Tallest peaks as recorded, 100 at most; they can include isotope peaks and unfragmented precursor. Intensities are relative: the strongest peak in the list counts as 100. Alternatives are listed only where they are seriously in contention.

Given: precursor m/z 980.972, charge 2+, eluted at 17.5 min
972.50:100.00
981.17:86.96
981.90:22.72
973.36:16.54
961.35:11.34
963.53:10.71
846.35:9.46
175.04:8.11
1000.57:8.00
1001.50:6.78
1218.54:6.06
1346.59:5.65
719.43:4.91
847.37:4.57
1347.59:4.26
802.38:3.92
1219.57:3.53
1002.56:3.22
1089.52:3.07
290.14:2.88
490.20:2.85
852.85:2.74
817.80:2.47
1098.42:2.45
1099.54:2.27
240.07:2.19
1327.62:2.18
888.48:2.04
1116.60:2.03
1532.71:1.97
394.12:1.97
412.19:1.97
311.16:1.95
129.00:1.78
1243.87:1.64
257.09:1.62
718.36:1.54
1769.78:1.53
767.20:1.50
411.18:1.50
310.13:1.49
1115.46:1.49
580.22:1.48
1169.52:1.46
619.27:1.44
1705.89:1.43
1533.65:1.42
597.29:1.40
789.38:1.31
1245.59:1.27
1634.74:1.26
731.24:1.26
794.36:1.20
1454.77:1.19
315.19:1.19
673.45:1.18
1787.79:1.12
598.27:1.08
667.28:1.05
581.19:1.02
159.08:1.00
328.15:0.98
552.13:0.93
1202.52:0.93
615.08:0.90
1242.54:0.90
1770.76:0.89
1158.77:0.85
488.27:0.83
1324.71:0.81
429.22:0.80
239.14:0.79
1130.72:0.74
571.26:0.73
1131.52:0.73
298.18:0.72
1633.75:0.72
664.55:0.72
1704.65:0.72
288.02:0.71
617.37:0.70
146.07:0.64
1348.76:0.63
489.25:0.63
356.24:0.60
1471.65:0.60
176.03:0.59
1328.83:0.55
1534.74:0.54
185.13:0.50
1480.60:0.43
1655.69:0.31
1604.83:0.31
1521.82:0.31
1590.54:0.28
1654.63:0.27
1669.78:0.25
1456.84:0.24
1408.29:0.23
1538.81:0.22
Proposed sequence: QQATWKEKDGAVEAEDR
Assignment confidence: 99%
Could also be: none found
Matched intensity: 19%
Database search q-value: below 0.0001
Ions assigned:
  175.04 y1
  290.14 y2
  490.20 y4
  846.35 y8
  961.35 y9
  1089.52 y10
  1218.54 y11
  1346.59 y12
  852.85 y15++
  1000.57 b8
  240.07 b2-NH3
  1098.42 b9-NH3
  847.37 y8 M+1
  1219.57 y11 M+1
  1347.59 y12 M+1

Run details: The proteins had been digested by trypsin. Measured on Orbitrap Fusion (HCD). Fragment m/z values are accurate only to about 0.5.